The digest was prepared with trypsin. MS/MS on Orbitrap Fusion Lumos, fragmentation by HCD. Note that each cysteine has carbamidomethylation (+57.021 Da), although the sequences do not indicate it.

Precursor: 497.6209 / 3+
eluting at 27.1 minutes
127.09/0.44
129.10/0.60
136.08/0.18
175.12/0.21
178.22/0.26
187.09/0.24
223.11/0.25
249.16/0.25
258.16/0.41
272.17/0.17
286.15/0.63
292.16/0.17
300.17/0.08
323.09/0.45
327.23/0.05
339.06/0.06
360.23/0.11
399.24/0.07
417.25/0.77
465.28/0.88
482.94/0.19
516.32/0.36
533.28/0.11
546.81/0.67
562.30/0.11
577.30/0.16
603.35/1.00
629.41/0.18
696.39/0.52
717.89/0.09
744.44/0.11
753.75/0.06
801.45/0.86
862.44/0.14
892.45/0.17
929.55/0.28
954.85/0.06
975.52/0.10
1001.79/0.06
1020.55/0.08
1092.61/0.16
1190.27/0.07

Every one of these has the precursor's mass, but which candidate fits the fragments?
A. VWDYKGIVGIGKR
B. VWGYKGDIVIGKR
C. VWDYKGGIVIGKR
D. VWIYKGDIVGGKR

Option D: VWIYKGDIVGGKR. Matches among the b and y ions: 7 for A, 5 for B, 5 for C and 17 for D.

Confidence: secure
Peak identities:
mz,ion
136.08,imm Y
175.12,y1
258.16,a2
272.17,internal WI-CO
286.15,b2
292.16,internal YK
300.17,internal WI
360.23,y3
399.24,b3
417.25,y4
465.28,y9²⁺
516.32,y5
546.81,y10²⁺
562.30,b4
603.35,y11²⁺
629.41,y6
696.39,y12²⁺
801.45,y8
862.44,b7
929.55,y9
975.52,b8
1092.61,y10